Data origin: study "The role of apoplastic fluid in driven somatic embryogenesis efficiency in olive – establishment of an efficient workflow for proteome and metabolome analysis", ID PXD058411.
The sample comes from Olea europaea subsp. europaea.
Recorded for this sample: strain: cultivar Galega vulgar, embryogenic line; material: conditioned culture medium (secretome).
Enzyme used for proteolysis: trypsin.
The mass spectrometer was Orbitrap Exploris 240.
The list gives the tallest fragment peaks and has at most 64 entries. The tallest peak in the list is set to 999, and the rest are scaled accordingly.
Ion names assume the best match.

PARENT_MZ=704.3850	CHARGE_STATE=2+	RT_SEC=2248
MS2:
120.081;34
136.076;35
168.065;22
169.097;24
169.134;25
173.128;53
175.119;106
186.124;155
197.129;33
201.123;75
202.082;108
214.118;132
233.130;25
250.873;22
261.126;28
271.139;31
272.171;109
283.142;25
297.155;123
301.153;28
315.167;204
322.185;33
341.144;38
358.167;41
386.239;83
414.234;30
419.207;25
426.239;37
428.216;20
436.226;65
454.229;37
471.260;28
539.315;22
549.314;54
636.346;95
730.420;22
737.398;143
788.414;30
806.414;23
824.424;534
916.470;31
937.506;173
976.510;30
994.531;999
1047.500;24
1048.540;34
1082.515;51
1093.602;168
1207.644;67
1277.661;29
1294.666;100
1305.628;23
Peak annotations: 175.119 (y1 +R); 322.185 (y2 +F); 436.226 (y3 +N); 549.314 (y4 +I); 636.346 (y5 +S); 737.398 (y6 +T); 824.424 (y7 +S); 937.506 (y8 +L); 994.531 (y9 +G); 1093.602 (y10 +V); 1207.644 (y11 +N); 1294.666 (y12 +S); 201.123 (b2 +IS); 315.167 (b3 +N); 414.234 (b4 +V); 471.260 (b5 +G); 419.207 (y3-NH3); 806.414 (y7-H2O); 976.510 (y9-H2O); 1277.661 (y12-NH3); 297.155 (b3-H2O); 454.229 (b5-NH3); 173.128 (a2); 386.239 (a4); 186.124 (internal-NV-CO); 202.082 (internal-SN); 214.118 (internal-NV); 271.139 (internal-NVG); 283.142 (internal-SNV-H2O); 301.153 (internal-SNV); 120.081 (imm(F))
ID: ISNVGLSTSINFR, confident, 99%
Chemical formula: C61H102N18O20 | Monoisotopic mass: 1406.7518 Da | Matched intensity: 84% | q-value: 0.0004 | Protein match: L-ascorbate oxidase homolog (OLEA9_A064167, A0A8S0QN07) | Protein's organism: Olea europaea | Precursor neutral mass: 1406.755 Da | Residues whose order the peaks leave open: none